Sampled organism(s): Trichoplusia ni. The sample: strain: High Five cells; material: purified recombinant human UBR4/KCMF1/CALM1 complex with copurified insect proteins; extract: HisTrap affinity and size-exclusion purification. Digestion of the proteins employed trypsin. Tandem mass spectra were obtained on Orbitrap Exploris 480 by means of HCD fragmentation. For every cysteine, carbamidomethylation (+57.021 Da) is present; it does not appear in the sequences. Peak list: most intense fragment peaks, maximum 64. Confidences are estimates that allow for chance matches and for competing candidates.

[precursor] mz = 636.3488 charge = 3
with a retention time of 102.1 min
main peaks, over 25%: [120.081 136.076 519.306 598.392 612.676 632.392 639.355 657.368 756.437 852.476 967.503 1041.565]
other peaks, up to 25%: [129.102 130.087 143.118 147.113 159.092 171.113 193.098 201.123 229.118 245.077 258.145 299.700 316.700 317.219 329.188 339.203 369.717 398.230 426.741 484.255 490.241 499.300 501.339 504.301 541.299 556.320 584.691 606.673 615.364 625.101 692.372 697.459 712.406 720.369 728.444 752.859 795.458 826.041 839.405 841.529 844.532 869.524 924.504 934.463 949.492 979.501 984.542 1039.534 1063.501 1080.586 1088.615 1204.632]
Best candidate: FDRTTVVDEFVPALGLK
Probability correct: 99%
Competing matches: none
Modified residues: none
Molecular formula: C88H139N21O26
Theoretical neutral mass: 1906.0200 Da
Precursor mass error: +2.4 ppm
Intensity explained: 22%
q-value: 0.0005
From protein: Mediator of RNA polymerase II transcription subunit 14 (LOC113492725, A0A7E5VD27)
Location: 924-940
Observed mass: 1906.025 Da
Residues the ladder does not order: F1-V6, V7-D8, A13-L14, G15-L16
Fragment annotation: 120.081: imm. F; 129.102: y1-H2O; 130.087: y1-NH3; 147.113: y1; 299.700: y6²⁺; 317.219: y3; 339.203: int(PALG); 501.339: y5; 598.392: y6; 692.372: a6; 697.459: y7; 720.369: b6; 844.532: y8; 934.463: b8; 1063.501: b9